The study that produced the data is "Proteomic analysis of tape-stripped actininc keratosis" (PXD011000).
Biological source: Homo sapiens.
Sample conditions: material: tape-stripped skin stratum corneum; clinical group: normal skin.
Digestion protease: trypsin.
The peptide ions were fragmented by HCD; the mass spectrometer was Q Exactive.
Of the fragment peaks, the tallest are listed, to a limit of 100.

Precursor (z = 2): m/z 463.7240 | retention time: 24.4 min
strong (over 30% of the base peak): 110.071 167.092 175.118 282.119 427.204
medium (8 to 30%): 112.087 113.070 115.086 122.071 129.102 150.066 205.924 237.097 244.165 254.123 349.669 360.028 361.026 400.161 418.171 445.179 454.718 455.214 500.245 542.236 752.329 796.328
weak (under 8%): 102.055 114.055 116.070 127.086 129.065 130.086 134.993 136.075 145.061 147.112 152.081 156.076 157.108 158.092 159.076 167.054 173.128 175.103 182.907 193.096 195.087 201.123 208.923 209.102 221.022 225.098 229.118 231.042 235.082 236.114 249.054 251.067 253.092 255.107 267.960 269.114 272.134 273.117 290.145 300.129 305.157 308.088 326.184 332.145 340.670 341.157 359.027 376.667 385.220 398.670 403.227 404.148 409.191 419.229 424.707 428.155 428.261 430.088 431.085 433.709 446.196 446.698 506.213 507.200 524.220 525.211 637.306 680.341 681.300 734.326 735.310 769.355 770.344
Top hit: LDRDHDR 95%
Modifications: none | Elemental formula: C36H59N15O14 | Mass error: -3.4 ppm | Protein: Filaggrin-2 (FLG2, Q5D862) | Protein positions: 61-67 | Species: Homo sapiens | Observed mass: 925.433 Da | Cleavage: one end was not made by the enzyme | Stretches of unproven order: L1-D2
Explained peaks:
175.118 y1
427.204 y3
110.071 immonium H
752.329 b6
500.245 b4
349.669 y5^2
455.214 prec-NH3^2
454.718 prec-H2O^2
112.087 immonium R-NH3
796.328 y6-NH3
542.236 y4
524.220 y4-H2O
290.145 y2
229.118 b2
158.092 y1-NH3
272.134 y2-H2O
201.123 a2
398.670 y6-NH3^2
385.220 b3
253.092 internal-DH
273.117 y2-NH3
376.667 b6^2
157.108 y1-H2O
341.157 y5-NH3^2
735.310 b6-NH3
637.306 b5
409.191 y3-H2O
225.098 internal-DH-CO
734.326 b6-H2O
681.300 y5-NH3